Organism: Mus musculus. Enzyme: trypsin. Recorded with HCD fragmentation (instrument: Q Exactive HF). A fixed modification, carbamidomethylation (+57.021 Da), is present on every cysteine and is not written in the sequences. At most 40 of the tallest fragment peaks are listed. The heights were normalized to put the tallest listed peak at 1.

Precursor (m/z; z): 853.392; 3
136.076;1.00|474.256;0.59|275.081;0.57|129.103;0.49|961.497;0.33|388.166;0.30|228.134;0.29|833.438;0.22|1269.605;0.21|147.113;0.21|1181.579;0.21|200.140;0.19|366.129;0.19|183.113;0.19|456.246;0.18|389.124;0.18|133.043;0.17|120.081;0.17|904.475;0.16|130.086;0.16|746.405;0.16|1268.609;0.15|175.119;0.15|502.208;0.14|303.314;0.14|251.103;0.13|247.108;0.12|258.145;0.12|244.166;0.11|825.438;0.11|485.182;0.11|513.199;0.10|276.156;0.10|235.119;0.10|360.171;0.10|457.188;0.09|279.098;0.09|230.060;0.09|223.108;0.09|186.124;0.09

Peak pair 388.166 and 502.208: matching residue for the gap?
The interval measures 114.042 and matches asparagine (N), residue mass 114.043.

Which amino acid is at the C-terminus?
Lysine, written K.

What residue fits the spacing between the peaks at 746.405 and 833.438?
The match is serine (S): gap 87.033, residue mass 87.032.

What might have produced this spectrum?
INCNIFSYDYSGYGASSGKPTEK, firm, 99%

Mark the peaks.
mz,ion
136.076,imm Y
474.256,y4
275.081,int. NC
129.103,y1-H2O
961.497,y10
388.166,b3
228.134,b2
833.438,y8
1269.605,y13 isotope
147.113,y1
1181.579,y12
200.140,a2
366.129,int. SYD
456.246,y4-H2O
389.124,int. NCN
133.043,imm C(cam)
120.081,imm F
904.475,y9
130.086,y1-NH3
746.405,y7
1268.609,y13
502.208,b4
251.103,int. SY
258.145,y2-H2O
485.182,b4-NH3
513.199,int. FSYD
276.156,y2
360.171,a3
279.098,int. YD
223.108,int. SY-CO
186.124,int. GK

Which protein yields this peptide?
Alpha/beta hydrolase domain-containing protein 17B (Abhd17b, Q7M759), residues 118 to 140.

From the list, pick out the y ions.
y1, y2, y4, y7, y8, y9, y10, y12 and y13.

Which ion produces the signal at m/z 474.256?
Assignment for m/z 474.256: y4, i.e. the last 4 residues (PTEK), charge 1+.